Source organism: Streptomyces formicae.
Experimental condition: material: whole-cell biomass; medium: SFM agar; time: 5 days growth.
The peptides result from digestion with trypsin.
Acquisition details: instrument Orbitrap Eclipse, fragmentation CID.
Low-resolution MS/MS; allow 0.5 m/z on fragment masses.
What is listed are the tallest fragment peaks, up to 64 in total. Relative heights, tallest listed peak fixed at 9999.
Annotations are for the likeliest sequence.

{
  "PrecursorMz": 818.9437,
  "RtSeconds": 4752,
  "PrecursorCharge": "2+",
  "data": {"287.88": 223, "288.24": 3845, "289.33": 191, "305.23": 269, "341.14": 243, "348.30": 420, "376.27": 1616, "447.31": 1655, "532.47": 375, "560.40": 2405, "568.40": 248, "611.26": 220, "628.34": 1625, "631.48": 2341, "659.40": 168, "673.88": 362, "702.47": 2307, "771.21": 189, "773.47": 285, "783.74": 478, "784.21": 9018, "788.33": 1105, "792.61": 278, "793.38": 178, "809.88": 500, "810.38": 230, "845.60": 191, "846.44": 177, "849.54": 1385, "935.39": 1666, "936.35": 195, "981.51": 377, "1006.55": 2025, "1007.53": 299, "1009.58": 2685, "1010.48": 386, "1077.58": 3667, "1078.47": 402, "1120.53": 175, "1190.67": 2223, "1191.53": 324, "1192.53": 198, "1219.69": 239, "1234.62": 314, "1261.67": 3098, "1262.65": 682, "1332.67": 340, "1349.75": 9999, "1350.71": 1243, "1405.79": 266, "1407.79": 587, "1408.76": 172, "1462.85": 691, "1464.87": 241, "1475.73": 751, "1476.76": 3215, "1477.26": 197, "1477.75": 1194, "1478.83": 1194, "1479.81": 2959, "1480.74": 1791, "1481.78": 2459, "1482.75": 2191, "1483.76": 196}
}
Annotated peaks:
y2 +LR	288.24
y6	628.34
y7 +C[Carbamidomethyl]	788.33
y8 +F	935.39
y9 +A	1006.55
y10 +A	1077.58
y11 +L	1190.67
y12 +A	1261.67
b1 +[TMTpro]-A	376.27
b2 +A	447.31
b3 +L	560.40
b4 +A	631.48
b5 +A	702.47
b6 +F	849.54
b7 +C[Carbamidomethyl]	1009.58
b10 +PGA	1234.62
b11 +D	1349.75
b12 +L	1462.85
y6-NH3	611.26
b11-NH3	1332.67
a1	348.30
a3	532.47
a7	981.51
precursor-H2O++	809.88
y8 iso1	936.35
y9 iso1	1007.53
b7 iso1	1010.48
y10 iso1	1078.47
y11 iso1	1191.53
y12 iso1	1262.65
b11 iso1	1350.71
Candidate: [TMTpro]-AALAAFC[Carbamidomethyl]PGADLR
Probability: 99%
Formula: C66[13C]7H118N18[15N]2O20S
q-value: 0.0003
Protein: PIG-L family deacetylase (KY5_0154c, A0A291Q0R6)
Position in protein: 60-72
Precursor neutral mass: 1635.873 Da